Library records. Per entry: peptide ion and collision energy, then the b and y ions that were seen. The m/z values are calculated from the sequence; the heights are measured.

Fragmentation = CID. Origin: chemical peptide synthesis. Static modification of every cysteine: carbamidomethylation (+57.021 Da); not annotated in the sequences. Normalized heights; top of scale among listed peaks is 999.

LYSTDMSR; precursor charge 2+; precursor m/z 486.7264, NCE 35
175.1190	6	y(1)
262.1510	13	y(2)
277.1547	353	b(2)
305.1367	1	y(5)^2
348.6527	11	y(6)^2
364.1867	53	b(3)
393.1915	36	y(3)
430.1844	19	y(7)^2
465.2344	17	b(4)
508.2184	39	y(4)
580.2613	20	b(5)
609.2661	75	y(5)
696.2981	999	y(6)
711.3018	12	b(6)
798.3339	8	b(7)
859.3615	47	y(7)

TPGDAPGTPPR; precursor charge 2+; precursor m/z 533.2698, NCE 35
175.1190	15	y(1)
199.1077	43	b(2)
256.1292	27	b(3)
264.1505	1	y(5)^2
272.1717	16	y(2)
312.6768	75	y(6)^2
348.1954	13	y(7)^2
369.2245	378	y(3)
371.1561	172	b(4)
434.2196	7	y(9)^2
442.1932	311	b(5)
470.2722	27	y(4)
482.7460	599	y(10)^2
527.2936	62	y(5)
539.2460	1	b(6)
596.2675	13	b(7)
624.3464	999	y(6)
695.3835	287	y(7)
697.3151	120	b(8)
794.3679	5	b(9)
810.4105	59	y(8)
867.4319	214	y(9)
891.4207	5	b(10)
964.4847	10	y(10)

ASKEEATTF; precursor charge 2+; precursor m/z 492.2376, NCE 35
159.0764	44	b(2)
166.0863	512	y(1)
267.1339	682	y(2)
287.1714	50	b(3)
359.1743	4	b(7)^2
368.1816	250	y(3)
409.6982	266	b(8)^2
413.2031	22	y(7)^2
416.2140	78	b(4)
439.2187	290	y(4)
456.7191	36	y(8)^2
545.2566	540	b(5)
568.2613	41	y(5)
616.2937	466	b(6)
697.3039	98	y(6)
717.3414	730	b(7)
818.3890	999	b(8)
825.3989	244	y(7)
912.4309	31	y(8)

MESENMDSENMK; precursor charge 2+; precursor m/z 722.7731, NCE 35
261.0904	177	b(2)
278.1533	41	y(2)
348.1224	56	b(3)
362.1525	1	y(6)^2
392.1962	119	y(3)
477.1650	76	b(4)
521.2388	89	y(4)
549.2155	13	y(9)^2
591.2079	105	b(5)
592.7316	140	y(10)^2
608.2708	328	y(5)
657.2529	79	y(11)^2
723.2978	1	y(6)
837.2753	141	b(7)
854.3383	262	y(7)
924.3074	26	b(8)
968.3812	446	y(8)
1053.3500	42	b(9)
1097.4238	142	y(9)
1167.3928	79	b(10)
1184.4558	999	y(10)
1298.4333	54	b(11)
1313.4984	58	y(11)

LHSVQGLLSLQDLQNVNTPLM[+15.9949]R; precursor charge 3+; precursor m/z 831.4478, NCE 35
251.1503	23	b(2)
266.6492	1	y(4)^2
317.1731	6	y(5)^2
322.1544	34	y(2)
338.1823	8	b(3)
368.2110	4	b(7)^2
374.1945	13	y(6)^2
423.7287	6	y(7)^2
435.2384	33	y(3)
437.2507	19	b(4)
468.2691	152	b(9)^2
480.7502	12	y(8)^2
524.8111	8	b(10)^2
532.2912	798	y(4)
544.7795	35	y(9)^2
565.3093	35	b(5)
588.8404	23	b(11)^2
601.3215	31	y(10)^2
622.3307	17	b(6)
633.3389	318	y(5)
646.3539	67	b(12)^2
658.8350	18	y(11)^2
702.8959	47	b(13)^2
722.8643	35	y(12)^2
735.4148	85	b(7)
747.3818	539	y(6)
766.9252	189	b(14)^2
779.4063	48	y(13)^2
822.9223	43	y(14)^2
823.9467	32	b(15)^2
846.4502	123	y(7)
848.4988	185	b(8)
873.4809	628	b(16)^2
879.4644	45	y(15)^2
930.5023	364	b(17)^2
935.5309	56	b(9)
936.0064	56	y(16)^2
960.4931	216	y(8)
964.5172	79	y(17)^2
981.0262	999	b(18)^2
1028.5464	30	y(18)^2
1029.5526	15	b(19)^2
1048.6150	65	b(10)
1078.0806	58	y(19)^2
1086.0946	64	b(20)^2
1088.5518	110	y(9)
1121.5967	17	y(20)^2
1159.6123	90	b(21)^2
1176.6736	40	b(11)
1190.1261	6	y(21)^2
1201.6357	20	y(10)
1291.7004	53	b(12)
1316.6627	30	y(11)
1404.7845	47	b(13)
1444.7213	8	y(12)
1532.8431	30	b(14)
1644.8374	2	y(14)
1646.8860	6	b(15)
1745.9545	4	b(16)
1859.9974	2	b(17)
1961.0450	1	b(18)

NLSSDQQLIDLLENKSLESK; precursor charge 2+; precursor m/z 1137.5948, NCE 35
315.1663	1	b(3)
363.1874	32	y(3)
402.1983	6	b(4)
476.2715	69	y(4)
517.2253	45	b(5)
563.3035	254	y(5)
638.3432	6	y(11)^2
645.2839	60	b(6)
691.3985	124	y(6)
751.4272	10	y(13)^2
773.3424	127	b(7)
805.4414	431	y(7)
815.4565	49	y(14)^2
856.4467	13	b(15)^2
879.4858	500	y(15)^2
886.4265	190	b(8)
934.4840	561	y(8)
936.9993	135	y(16)^2
956.5048	31	b(17)^2
999.5106	288	b(9)
1021.0261	67	b(18)^2
1047.5681	542	y(9)
1064.5420	85	b(19)^2
1080.5734	190	y(19)^2
1114.5375	383	b(10)
1160.6521	999	y(10)
1227.6216	140	b(11)
1275.6791	989	y(11)
1340.7056	150	b(12)
1388.7632	479	y(12)
1469.7482	92	b(13)
1501.8472	351	y(13)
1583.7911	45	b(14)
1629.9058	106	y(14)
1711.8861	34	b(15)
1757.9644	71	y(15)
1798.9181	44	b(16)
1872.9913	23	y(16)
1912.0022	74	b(17)
1960.0233	24	y(17)

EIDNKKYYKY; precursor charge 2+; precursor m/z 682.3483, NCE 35
243.1339	12	b(2)
300.6530	1	b(5)^2
310.1761	75	y(2)
358.1609	10	b(3)
446.7500	6	y(6)^2
472.2038	8	b(4)
473.2395	44	y(3)
503.7715	139	y(7)^2
561.2849	114	y(8)^2
591.8113	999	b(9)^2
600.2988	21	b(5)
617.8270	157	y(9)^2
636.3028	66	y(4)
728.3937	27	b(6)
764.3978	82	y(5)
891.4570	35	b(7)
892.4927	37	y(6)
1006.5356	53	y(7)
1054.5204	89	b(8)
1121.5626	40	y(8)
1182.6154	4	b(9)
1234.6466	1	y(9)

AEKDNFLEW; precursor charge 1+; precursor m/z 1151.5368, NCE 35
329.1819	2	b(3)
334.1397	2	y(2)
444.2089	59	b(4)
447.2238	2	y(3)
558.2518	68	b(5)
594.2922	3	y(4)
705.3203	233	b(6)
708.3351	15	y(5)
818.4043	357	b(7)
823.3621	23	y(6)
947.4469	999	b(8)
951.4570	233	y(7)
1080.4996	13	y(8)

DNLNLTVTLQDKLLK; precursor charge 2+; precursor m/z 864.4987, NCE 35
260.1969	26	y(2)
343.1612	67	b(3)
373.2809	58	y(3)
429.2764	14	y(7)^2
457.2041	88	b(4)
501.3759	186	y(4)
529.3344	9	y(9)^2
570.2882	221	b(5)
579.8583	41	y(10)^2
616.4028	94	y(5)
636.4003	111	y(11)^2
671.3359	80	b(6)
678.3619	14	b(12)^2
693.4218	261	y(12)^2
744.4614	177	y(6)
749.9638	213	y(13)^2
770.4043	60	b(7)
791.4460	30	b(14)^2
806.9852	538	y(14)^2
857.5455	113	y(7)
871.4520	15	b(8)
958.5931	908	y(8)
984.5360	29	b(9)
1057.6616	533	y(9)
1112.5946	19	b(10)
1158.7092	999	y(10)
1227.6216	33	b(11)
1271.7933	238	y(11)
1355.7166	23	b(12)
1385.8362	161	y(12)
1468.8005	116	b(13)
1498.9203	9	y(13)
1581.8846	160	b(14)
1612.9633	1	y(14)

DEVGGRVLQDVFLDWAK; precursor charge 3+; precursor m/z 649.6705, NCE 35
218.1499	10	y(2)
245.0768	174	b(2)
260.1317	1	y(4)^2
344.1452	84	b(3)
357.1825	8	b(7)^2
390.2080	32	y(6)^2
401.1667	16	b(4)
404.2292	35	y(3)
413.7245	23	b(8)^2
439.7422	10	y(7)^2
458.1881	4	b(5)
477.7538	75	b(9)^2
519.2562	129	y(4)
535.2673	167	b(10)^2
561.2849	48	y(9)^2
584.8015	379	b(11)^2
614.2892	15	b(6)
617.8270	20	y(10)^2
632.3402	180	y(5)
658.3357	47	b(12)^2
667.3611	6	y(11)^2
713.3577	23	b(7)
714.8777	110	b(13)^2
745.4117	9	y(12)^2
772.3912	34	b(14)^2
773.9225	93	y(13)^2
779.4086	617	y(6)
802.4332	999	y(14)^2
826.4418	52	b(8)
851.9674	916	y(15)^2
865.4308	28	b(15)^2
878.4771	42	y(7)
900.9494	59	b(16)^2
916.4887	8	y(16)^2
954.5003	16	b(9)
993.5040	63	y(8)
1069.5272	43	b(10)
1121.5626	24	y(9)
1168.5957	16	b(11)
1234.6466	1	y(10)
1315.6641	2	b(12)
1543.7751	1	b(14)

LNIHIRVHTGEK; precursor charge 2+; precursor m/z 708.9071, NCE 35
228.1343	87	b(2)
276.1554	83	y(2)
333.1768	121	y(3)
335.6796	6	y(6)^2
341.2183	22	b(3)
374.2348	27	b(6)^2
413.7301	29	y(7)^2
423.7690	13	b(7)^2
434.2245	342	y(4)
470.2722	54	y(8)^2
478.2773	233	b(4)
492.2985	95	b(8)^2
538.8016	399	y(9)^2
542.8223	73	b(9)^2
571.2834	285	y(5)
571.3331	285	b(10)^2
591.3613	280	b(5)
595.3436	241	y(10)^2
635.8544	999	b(11)^2
652.3651	174	y(11)^2
670.3519	186	y(6)
747.4624	147	b(6)
826.4530	290	y(7)
846.5308	297	b(7)
939.5370	293	y(8)
983.5897	433	b(8)
1076.5959	147	y(9)
1084.6375	97	b(9)
1141.6589	44	b(10)
1189.6801	32	y(10)
1270.7015	87	b(11)

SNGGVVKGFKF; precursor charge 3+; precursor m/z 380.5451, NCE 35
166.0863	259	y(1)
202.0822	156	b(2)
221.1284	16	y(3)^2
259.1037	26	b(3)
294.1812	30	y(2)
313.6867	320	y(5)^2
316.1252	48	b(4)
350.1928	88	b(8)^2
363.2209	679	y(6)^2
412.7551	58	y(7)^2
415.1936	39	b(5)
441.2496	113	y(3)
441.2658	113	y(8)^2
469.7766	999	y(9)^2
487.7745	633	b(10)^2
498.2711	187	y(4)
514.2620	137	b(6)
526.7980	217	y(10)^2
626.3661	20	y(5)
642.3569	16	b(7)
699.3784	1	b(8)
725.4344	9	y(6)
846.4468	2	b(9)
938.5458	1	y(9)